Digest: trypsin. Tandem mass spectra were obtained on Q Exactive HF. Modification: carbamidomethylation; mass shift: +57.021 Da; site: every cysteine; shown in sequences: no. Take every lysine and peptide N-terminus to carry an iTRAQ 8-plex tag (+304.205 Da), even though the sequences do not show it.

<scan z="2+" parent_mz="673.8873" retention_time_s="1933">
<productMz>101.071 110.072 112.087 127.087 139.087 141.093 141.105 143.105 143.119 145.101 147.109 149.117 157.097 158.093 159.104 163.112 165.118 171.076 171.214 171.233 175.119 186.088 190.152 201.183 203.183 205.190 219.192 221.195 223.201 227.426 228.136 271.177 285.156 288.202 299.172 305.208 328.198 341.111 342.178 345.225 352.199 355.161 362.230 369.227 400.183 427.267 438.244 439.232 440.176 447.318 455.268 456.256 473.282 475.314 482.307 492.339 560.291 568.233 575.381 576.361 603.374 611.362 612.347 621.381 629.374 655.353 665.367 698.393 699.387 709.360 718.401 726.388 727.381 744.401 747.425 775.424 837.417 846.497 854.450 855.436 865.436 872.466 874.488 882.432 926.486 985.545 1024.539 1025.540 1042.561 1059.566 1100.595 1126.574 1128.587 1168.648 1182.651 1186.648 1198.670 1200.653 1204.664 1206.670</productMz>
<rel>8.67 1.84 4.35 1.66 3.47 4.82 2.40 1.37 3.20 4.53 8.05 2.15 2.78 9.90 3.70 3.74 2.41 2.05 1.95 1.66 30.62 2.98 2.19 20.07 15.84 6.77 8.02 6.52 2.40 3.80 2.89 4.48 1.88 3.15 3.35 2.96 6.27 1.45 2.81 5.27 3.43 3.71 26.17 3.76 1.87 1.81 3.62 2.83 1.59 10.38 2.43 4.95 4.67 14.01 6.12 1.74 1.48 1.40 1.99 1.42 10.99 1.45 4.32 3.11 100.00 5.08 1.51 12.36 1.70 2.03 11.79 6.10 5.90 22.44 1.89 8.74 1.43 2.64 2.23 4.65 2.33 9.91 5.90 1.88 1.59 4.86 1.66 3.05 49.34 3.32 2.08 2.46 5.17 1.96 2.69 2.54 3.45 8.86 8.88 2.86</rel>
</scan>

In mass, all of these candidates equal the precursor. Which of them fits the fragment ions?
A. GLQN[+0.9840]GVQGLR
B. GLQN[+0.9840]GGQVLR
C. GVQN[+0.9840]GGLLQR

A: GLQN[+0.9840]GVQGLR. Matching b and y ions: 15 for A, 12 for B and 3 for C.

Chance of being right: 99%
Interpreted peaks: imm. Q (101.07); imm. R-NH3 (112.09); int(GV) (157.10); y1-NH3+ (158.09); y1+ (175.12); int(QG) (186.09); int(VQ) (228.14); y2-NH3+ (271.18); int(GVQ) (285.16); y2+ (288.20); int(QGL) (299.17); y3-NH3+ (328.20); int(GVQG) (342.18); y3+ (345.23); b1+ (362.23); int(QN[+0.9840]GV) (400.18); a2+ (447.32); y4-H2O+ (455.27); y4-NH3+ (456.26); y4+ (473.28); b2+ (475.31); a3+ (575.38); b3+ (603.37); y6-NH3+ (612.35); y6+ (629.37); prec-NH3++ (665.37); b4+ (718.40); y7-NH3+ (727.38); y7+ (744.40); a5+ (747.43); b5+ (775.42); a6+ (846.50); y8-NH3+ (855.44); y8+ (872.47); b6+ (874.49); y9+ (985.55); b8-NH3+ (1042.56); b8+ (1059.57)